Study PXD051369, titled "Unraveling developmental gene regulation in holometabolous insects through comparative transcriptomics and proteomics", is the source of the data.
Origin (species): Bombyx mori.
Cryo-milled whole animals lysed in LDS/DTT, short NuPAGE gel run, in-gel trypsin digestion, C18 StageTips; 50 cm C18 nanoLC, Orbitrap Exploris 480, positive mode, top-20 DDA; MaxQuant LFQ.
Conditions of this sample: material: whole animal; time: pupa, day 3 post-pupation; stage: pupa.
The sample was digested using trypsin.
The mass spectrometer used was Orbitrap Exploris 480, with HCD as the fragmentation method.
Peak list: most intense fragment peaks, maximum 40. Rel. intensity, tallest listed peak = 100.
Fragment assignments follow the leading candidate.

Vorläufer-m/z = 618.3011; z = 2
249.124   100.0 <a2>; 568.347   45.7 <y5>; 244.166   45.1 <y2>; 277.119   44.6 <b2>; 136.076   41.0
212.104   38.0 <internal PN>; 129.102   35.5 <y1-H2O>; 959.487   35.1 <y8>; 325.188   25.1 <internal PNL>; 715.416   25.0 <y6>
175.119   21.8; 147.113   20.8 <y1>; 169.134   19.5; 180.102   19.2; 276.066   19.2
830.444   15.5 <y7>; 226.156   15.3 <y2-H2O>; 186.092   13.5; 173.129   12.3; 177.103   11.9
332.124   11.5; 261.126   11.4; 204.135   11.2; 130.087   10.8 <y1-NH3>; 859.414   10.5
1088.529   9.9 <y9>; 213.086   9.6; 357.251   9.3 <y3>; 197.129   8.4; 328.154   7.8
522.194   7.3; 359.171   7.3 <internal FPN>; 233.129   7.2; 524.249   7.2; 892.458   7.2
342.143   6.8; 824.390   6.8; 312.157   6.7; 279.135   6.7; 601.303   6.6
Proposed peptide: FEEDFPNLPK, 0.99
Modifications: none; Elemental formula: C58H82N12O18; Calculated mass: 1234.5870 Da; Bond coverage: 8 of 9